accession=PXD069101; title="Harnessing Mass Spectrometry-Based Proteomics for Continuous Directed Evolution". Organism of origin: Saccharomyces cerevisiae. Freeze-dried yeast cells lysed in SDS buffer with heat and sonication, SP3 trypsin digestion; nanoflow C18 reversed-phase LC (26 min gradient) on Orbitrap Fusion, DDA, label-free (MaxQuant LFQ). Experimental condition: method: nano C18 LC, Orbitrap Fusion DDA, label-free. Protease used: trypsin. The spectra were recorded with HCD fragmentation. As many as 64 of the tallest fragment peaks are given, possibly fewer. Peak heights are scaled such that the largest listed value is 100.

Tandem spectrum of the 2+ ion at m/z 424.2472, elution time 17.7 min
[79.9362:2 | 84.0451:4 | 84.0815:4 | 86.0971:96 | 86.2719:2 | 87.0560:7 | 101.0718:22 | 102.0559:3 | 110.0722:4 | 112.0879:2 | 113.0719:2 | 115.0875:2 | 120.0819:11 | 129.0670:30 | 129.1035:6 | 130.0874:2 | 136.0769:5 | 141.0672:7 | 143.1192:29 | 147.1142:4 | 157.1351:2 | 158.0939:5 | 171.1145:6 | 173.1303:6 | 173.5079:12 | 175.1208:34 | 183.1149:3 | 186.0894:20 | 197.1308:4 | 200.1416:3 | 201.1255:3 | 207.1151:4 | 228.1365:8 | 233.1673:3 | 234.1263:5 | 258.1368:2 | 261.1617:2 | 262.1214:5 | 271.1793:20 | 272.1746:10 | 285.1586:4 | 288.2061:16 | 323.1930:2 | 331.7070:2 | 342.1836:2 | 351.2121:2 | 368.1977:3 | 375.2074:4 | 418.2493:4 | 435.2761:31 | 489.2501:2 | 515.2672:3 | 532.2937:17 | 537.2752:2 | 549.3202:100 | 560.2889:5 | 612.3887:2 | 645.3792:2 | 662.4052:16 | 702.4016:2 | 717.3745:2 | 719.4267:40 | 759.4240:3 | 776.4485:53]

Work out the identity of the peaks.
86.0971 imm(L/I), 87.0560 imm(N), 101.0718 a2, 112.0879 imm(R-NH3), 120.0819 imm(F), 129.0670 b2, 143.1192 internal-GL-CO, 158.0939 a3, 171.1145 internal-GL, 175.1208 y1, 186.0894 b3, 200.1416 internal-LN-CO, 228.1365 internal-LN, 233.1673 internal-FL-CO, 234.1263 internal-NF-CO, 261.1617 internal-FL, 262.1214 internal-NF, 271.1793 y2-NH3, 285.1586 internal-GLN, 288.2061 y2, 323.1930 y5-NH3++, 331.7070 y5++, 342.1836 internal-GGLN, 375.2074 internal-LNF, 418.2493 y3-NH3, 435.2761 y3, 532.2937 y4-NH3, 549.3202 y4, 560.2889 b6, 645.3792 y5-NH3, 662.4052 y5, 702.4016 y6-NH3, 719.4267 y6, 759.4240 y7-NH3, 776.4485 y7

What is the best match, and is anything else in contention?
AGGLNFLR [0.99]

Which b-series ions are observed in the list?
b2, b3 and b6.

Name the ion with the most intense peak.
Ion y4 is the peak at m/z 549.3202: the last 4 residues (NFLR), charge 1+.

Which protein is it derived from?
D-2-hydroxyglutarate--pyruvate transhydrogenase DLD3 (DLD3, P39976), residues 176 to 183.